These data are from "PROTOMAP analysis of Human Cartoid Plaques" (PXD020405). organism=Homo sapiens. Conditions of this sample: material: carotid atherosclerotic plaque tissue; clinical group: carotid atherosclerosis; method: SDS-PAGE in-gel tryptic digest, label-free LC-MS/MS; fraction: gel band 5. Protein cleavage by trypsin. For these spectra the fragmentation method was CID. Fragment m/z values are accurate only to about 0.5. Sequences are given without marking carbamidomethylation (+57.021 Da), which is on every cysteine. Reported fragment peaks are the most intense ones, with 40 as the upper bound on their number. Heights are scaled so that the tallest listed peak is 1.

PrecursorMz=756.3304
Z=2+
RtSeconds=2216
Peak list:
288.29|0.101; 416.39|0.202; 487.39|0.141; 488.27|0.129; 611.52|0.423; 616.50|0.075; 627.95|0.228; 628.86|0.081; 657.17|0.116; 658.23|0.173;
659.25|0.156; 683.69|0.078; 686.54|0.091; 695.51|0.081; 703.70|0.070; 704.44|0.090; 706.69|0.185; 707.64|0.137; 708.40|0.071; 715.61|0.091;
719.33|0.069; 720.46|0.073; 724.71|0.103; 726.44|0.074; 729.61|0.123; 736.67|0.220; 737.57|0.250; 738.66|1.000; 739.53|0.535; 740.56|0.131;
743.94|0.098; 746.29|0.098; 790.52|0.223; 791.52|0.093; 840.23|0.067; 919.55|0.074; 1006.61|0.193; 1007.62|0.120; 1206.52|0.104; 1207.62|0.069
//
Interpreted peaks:
288.29  y2 +LR
416.39  y4 +GA
487.39  y5 +A
790.52  y7 +CE(+14.02)
919.55  y8 +E
1006.61  y9 +S
627.95  y11++ +TM(+15.99)
704.44  b6-H2O
1206.52  b11-H2O
791.52  y7 isotope
1007.62  y9 isotope
What it could be:
1. EQTM(+15.99)SECE(+14.02)AGALR	likely
2. EQTM(+15.99)SE(+14.02)CEAGALR	long shot
Too few site-determining ions to place the modification firmly.